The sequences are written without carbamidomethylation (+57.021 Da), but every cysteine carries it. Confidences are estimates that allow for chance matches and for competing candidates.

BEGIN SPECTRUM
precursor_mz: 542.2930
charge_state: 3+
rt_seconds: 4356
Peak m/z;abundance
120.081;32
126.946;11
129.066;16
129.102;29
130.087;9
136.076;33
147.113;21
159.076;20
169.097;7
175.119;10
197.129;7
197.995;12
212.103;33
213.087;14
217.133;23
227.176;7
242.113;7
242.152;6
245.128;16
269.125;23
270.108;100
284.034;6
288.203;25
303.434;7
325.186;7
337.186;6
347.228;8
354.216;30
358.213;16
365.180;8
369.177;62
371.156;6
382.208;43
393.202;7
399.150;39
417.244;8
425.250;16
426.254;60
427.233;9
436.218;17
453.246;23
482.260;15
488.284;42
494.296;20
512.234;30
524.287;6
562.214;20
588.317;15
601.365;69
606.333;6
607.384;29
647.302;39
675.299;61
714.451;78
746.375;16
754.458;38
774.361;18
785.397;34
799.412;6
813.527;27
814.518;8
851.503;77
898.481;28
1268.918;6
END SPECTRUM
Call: LPDGEYVPFLFTVK (99%)
Backbone bonds with an ion: 8 of 13
Fragment ions:
147.113  y1
347.228  y3
494.296  y4
607.384  y5
754.458  y6
851.503  y7
426.254  y7++
512.234  b5
675.299  b6
774.361  b7
129.102  y1-H2O
130.087  y1-NH3
417.244  y7-H2O++
365.180  b4-H2O
647.302  a6
746.375  a7
270.108  PDG internal
358.213  PFL internal
399.150  PDGE internal
562.214  PDGEY internal
120.081  F immonium
136.076  Y immonium

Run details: Proteolysis was carried out with trypsin. Fragmentation | HCD.